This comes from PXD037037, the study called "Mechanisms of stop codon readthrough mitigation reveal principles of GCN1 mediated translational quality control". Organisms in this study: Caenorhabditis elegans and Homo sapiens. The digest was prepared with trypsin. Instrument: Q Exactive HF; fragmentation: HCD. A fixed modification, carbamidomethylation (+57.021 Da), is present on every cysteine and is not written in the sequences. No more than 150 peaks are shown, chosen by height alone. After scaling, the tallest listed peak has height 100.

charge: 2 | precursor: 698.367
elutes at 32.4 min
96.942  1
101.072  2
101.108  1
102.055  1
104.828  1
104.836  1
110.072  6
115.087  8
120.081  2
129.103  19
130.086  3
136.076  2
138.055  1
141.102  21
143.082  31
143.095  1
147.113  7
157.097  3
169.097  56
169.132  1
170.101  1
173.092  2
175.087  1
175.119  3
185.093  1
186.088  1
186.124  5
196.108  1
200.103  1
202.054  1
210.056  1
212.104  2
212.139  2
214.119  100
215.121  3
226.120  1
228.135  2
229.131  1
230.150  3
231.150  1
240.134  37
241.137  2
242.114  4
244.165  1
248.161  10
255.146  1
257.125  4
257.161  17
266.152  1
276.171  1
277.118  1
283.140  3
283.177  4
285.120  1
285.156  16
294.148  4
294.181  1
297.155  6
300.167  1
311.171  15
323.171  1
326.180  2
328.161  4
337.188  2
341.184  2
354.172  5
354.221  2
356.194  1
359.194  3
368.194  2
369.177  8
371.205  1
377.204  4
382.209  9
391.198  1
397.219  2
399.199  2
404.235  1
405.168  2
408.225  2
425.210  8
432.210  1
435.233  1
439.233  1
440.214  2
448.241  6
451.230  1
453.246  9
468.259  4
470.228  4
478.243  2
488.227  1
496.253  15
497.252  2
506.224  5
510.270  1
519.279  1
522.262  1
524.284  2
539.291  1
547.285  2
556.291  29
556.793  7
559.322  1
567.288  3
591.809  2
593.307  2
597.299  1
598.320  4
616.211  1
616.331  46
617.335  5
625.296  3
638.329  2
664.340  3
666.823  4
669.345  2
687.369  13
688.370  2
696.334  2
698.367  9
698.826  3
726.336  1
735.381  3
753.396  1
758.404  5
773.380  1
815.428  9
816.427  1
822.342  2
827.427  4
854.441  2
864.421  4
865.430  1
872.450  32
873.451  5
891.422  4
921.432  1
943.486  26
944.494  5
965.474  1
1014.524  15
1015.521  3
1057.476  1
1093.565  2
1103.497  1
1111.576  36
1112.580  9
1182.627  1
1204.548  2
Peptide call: AAAAPAAGGAAPAAETK, very high
Chemical formula: C59H98N18O21
Monoisotopic mass: 1394.7154 Da
Cleavages seen: 15 of 16
Source protein: Large ribosomal subunit protein P1 (rplp-1, P91913)
Species: Caenorhabditis elegans
Termini: one end was not made by the enzyme
Stretches of unproven order: none
Fragment matches: y1 (147.11), y2 (248.16), y3 (377.20), y4 (448.24), y5 (519.28), y6 (616.33), y7 (687.37), y8 (758.40), y9 (815.43), y10 (872.45), y11 (943.49), y12 (1014.52), y13 (1111.58), y13++ (556.29), y14++ (591.81), b2 (143.08), b3 (214.12), b4 (285.16), b5 (382.21), b6 (453.25), b7 (524.28), b9 (638.33), y1-H2O (129.10), y1-NH3 (130.09), y2-H2O (230.15), y3-H2O (359.19), y6-H2O (598.32), y10-H2O (854.44), y13-H2O (1093.57), y13-H2O++ (547.29), b3-H2O (196.11), b6-H2O (435.23), a2 (115.09), a3 (186.12), a4 (257.16), precursor++ (698.37), internal-AP-CO (141.10), internal-AP (169.10), internal-AGG (186.09), internal-AAG (200.10), internal-AAP (240.13), internal-AAGG (257.13), internal-PAAG (297.16), internal-AAAP (311.17), internal-PAAE (369.18), internal-PAAET (470.23), Imm-K (101.11), Imm-E (102.06), internal-AP isotope (170.10), b3 isotope (215.12), internal-AAP isotope (241.14), y13++ isotope (556.79), y6 isotope (617.34), y7 isotope (688.37), y9 isotope (816.43), y10 isotope (873.45), y11 isotope (944.49), y12 isotope (1015.52), y13 isotope (1112.58)